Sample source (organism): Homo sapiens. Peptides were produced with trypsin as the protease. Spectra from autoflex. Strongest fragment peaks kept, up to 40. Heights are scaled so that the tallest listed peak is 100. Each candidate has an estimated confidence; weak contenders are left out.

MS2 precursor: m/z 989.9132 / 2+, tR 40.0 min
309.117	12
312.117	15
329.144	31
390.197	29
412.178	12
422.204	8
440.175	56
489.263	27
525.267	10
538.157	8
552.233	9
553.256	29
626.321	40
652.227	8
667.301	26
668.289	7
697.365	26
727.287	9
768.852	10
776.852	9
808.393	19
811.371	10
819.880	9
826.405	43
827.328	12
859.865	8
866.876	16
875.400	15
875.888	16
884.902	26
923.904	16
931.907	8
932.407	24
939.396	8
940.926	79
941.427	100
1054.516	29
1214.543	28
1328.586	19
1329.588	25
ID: [+42.0106]-AES[+79.9663]QLNC[+57.0215]LDEAHVNEK
Confidence: firm, 99%
Molecular formula: C77H124N23O34PS
Backbone bonds with an ion: 10 of 15
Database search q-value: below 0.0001
Taxon: Homo sapiens
Labelled peaks:
  390.197 y3
  489.263 y4
  626.321 y5
  697.365 y6
  826.405 y7
  941.427 y8
  1054.516 y9
  1214.543 y10
  1328.586 y11
  538.157 b4
  808.393 y7-H2O
  776.852 y13-NH3(2+)
  819.880 y14-H3PO4(2+)
  859.865 y14-H2O(2+)
  312.117 b3-H3PO4
  440.175 b4-H3PO4
  553.256 b5-H3PO4
  667.301 b6-H3PO4
  827.328 b7-H3PO4
  940.926 parent-H3PO4(2+)
  1329.588 y11+i